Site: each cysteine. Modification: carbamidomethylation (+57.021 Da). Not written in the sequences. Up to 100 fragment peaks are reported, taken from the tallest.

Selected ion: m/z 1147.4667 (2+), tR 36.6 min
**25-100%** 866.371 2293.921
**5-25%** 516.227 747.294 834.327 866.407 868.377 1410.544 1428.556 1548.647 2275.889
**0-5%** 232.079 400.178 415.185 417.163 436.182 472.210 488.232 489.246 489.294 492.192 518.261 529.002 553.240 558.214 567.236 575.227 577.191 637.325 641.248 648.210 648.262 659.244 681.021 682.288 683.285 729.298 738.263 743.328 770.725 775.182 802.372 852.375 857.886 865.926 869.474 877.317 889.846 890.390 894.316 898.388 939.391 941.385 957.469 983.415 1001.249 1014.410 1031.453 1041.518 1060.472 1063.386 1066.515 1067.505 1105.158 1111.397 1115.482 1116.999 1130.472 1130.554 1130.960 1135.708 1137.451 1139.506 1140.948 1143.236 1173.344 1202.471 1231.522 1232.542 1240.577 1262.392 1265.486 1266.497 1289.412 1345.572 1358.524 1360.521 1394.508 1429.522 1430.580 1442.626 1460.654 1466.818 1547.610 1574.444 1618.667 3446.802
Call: TDEAVCASDNTTYPSECVM[+15.9949]K - very strong
Modifications: oxidation on M19; Backbone bonds with an ion: 12 of 19; Neutral mass: 2292.919 Da
Annotated peaks: 417.163 b4 | 488.232 a5 | 489.246 y4-CH4SO | 516.227 b5 | 553.240 y4 | 682.288 y5 | 729.298 b7-H2O | 747.294 b7 | 802.372 y7-CH4SO | 834.327 b8 | 866.371 y7 | 889.846 y15²⁺ | 939.391 y16²⁺ | 1063.386 b10 | 1130.472 y9 | 1231.522 y10 | 1265.486 b12 | 1345.572 y11 | 1410.544 b13-H2O | 1428.556 b13 | 1547.610 y13 | 1618.667 y14 | 2293.921 parent

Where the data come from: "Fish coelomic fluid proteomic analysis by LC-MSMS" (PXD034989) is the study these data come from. Peptides were produced with trypsin as the protease. The instrument was timsTOF Pro.